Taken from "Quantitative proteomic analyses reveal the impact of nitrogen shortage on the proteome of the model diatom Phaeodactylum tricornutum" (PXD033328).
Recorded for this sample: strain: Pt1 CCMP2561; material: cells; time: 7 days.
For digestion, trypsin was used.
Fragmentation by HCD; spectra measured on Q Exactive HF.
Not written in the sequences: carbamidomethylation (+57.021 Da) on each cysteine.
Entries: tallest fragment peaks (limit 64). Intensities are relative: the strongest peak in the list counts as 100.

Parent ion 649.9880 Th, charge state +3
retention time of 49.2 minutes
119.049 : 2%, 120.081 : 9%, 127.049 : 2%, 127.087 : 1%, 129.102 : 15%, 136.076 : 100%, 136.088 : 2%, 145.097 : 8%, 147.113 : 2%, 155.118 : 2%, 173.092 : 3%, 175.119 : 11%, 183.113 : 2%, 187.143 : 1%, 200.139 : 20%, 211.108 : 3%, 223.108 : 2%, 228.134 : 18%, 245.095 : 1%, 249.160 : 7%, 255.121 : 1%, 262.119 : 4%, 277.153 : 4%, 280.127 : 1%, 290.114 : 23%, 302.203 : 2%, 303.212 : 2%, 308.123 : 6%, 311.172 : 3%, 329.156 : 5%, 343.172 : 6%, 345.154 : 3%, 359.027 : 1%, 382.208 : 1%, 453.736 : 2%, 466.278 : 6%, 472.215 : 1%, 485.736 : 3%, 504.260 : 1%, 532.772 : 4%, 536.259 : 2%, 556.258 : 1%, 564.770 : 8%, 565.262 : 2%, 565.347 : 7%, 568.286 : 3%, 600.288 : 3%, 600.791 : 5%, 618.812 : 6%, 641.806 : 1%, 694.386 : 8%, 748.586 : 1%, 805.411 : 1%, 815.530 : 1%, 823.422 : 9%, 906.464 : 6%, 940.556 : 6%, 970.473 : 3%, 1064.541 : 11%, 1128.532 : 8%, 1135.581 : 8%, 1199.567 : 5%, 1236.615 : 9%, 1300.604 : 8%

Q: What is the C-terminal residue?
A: Arginine [R].

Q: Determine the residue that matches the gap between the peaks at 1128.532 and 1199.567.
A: Peak-to-peak difference 71.035; matches alanine (A), residue mass 71.037.

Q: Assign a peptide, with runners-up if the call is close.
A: {"GSYLNITAGTM(ox)EEVYKR": "firm"}

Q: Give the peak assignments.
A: {"imm(Y)": 136.076, "b3-H2O": 290.114, "internal-LN-CO": 200.139, "internal-LN": 228.134, "y1": 175.119, "y9-CH4SO": 1064.541, "y6": 823.422, "y11-CH4SO": 1236.615, "internal-TA-CO": 145.097, "y5": 694.386, "y11": 1300.604, "y9++": 564.770, "y9": 1128.532, "y4": 565.347, "internal-YL-CO": 249.160, "b3": 308.123, "y7-CH4SO": 906.464, "y3": 466.278, "y10": 1199.567, "y9-CH4SO++": 532.772, "internal-YL": 277.153, "y7": 970.473, "y10++": 600.288, "y7++": 485.736, "y10-CH4SO++": 568.286, "internal-TA": 173.092, "y2": 303.212, "y7-CH4SO++": 453.736, "b2-H2O": 127.049, "y8++": 536.259, "y11-H2O++": 641.806, "y8-CH4SO++": 504.260, "y9-NH3++": 556.258, "y6-H2O": 805.411, "a3": 280.127}

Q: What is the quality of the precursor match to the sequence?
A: The calculated m/z comes out at 649.9875, for an error of +0.7 ppm.

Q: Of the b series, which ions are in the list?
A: b3.

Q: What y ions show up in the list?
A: y1, y2, y3, y4, y5, y6, y7, y8, y9, y10 and y11.

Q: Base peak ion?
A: m/z 136.076 is labelled imm(Y), which refers to the immonium ion of tyrosine.